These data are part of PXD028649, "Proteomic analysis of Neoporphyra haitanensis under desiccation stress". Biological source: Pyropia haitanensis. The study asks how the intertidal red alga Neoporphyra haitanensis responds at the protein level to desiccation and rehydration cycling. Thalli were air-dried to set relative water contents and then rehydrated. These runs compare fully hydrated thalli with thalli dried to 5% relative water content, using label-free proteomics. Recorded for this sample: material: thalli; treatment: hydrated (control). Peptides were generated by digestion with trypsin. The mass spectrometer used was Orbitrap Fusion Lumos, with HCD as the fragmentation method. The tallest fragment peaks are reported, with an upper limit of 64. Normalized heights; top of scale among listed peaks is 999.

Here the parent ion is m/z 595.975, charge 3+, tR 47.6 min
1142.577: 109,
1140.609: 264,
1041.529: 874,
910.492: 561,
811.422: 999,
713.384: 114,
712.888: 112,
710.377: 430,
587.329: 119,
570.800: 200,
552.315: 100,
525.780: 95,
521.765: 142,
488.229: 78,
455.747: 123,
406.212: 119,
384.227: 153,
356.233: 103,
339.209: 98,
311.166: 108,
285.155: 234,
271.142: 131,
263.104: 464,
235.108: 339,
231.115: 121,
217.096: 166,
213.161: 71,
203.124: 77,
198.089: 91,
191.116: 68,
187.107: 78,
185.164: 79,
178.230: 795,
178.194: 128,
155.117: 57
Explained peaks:
  710.377 y7
  811.422 y8 +T
  406.212 y8^2
  910.492 y9 +V
  455.747 y9^2
  1041.529 y10 +M
  1140.609 y11 +V
  570.800 y11^2
  712.888 y14^2 +GNL
  263.104 b2 +FD
  235.108 a2
  185.164 int LV-CO
  213.161 int LV
  271.142 int VGN
  285.155 int GNL
  384.227 int VGNL
  713.384 y14^2+i
Possible peptides:
- FDVGNLVMVTGGHNIGR (fairly confident, 90%)
Modifications: none
Molecular formula: C77H124N24O23S
Theoretical neutral mass: 1784.8992 Da
Backbone bonds with an ion: 7 of 16
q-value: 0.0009
From protein: Uncharacterized protein (I4F81_002463, A0ACC3BQ52)
Residues: 175-191
Precursor neutral mass: 1784.903 Da